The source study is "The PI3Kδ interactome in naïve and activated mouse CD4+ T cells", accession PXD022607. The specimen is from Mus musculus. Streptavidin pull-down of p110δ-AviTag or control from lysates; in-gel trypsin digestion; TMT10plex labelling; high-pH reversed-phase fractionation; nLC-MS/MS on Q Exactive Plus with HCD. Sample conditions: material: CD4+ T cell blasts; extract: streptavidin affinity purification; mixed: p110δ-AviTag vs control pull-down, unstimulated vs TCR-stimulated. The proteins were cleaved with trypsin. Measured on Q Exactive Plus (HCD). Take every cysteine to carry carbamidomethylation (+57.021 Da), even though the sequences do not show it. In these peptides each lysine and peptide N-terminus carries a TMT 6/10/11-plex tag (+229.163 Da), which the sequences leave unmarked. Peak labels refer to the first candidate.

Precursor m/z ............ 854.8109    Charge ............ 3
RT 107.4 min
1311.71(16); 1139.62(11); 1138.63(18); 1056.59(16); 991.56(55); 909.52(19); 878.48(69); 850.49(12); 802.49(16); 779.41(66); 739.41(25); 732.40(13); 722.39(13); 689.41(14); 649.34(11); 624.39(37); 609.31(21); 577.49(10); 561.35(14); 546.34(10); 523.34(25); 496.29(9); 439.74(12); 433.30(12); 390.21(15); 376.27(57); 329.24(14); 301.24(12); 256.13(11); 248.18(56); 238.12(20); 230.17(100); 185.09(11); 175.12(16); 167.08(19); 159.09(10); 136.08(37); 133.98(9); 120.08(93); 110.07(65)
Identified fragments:
y1 376.27
y2 523.34
y3 624.39
y4 739.41
y6 909.52
y7 1056.59
y10 1311.71
b3 609.31
b4 722.39
b5 779.41
b6 878.48
b7 991.56
b8 1138.63
a6 850.49
PS-H2O internal 167.08
PS internal 185.09
PSA-H2O internal 238.12
PSA internal 256.13
Imm-F 120.08
Imm-Y 136.08
cleaved tag 230.17
Rank 1: SYELGVLFLPSAFGLDTFK (prob. 99%)
PTMs: only the fixed ones | Calculated monoisotopic mass: 2561.4187 Da | Precursor error: -3.1 ppm | Cleavages seen: 13 of 18 | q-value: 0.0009 | Source protein: Tyrosyl-DNA phosphodiesterase 1 (Tdp1, Q8BJ37) | Location: 537-555 | Protein's organism: Mus musculus | Precursor neutral mass: 2561.411 Da | Order taken from the database: S1-E3, P10-A12, G14-L15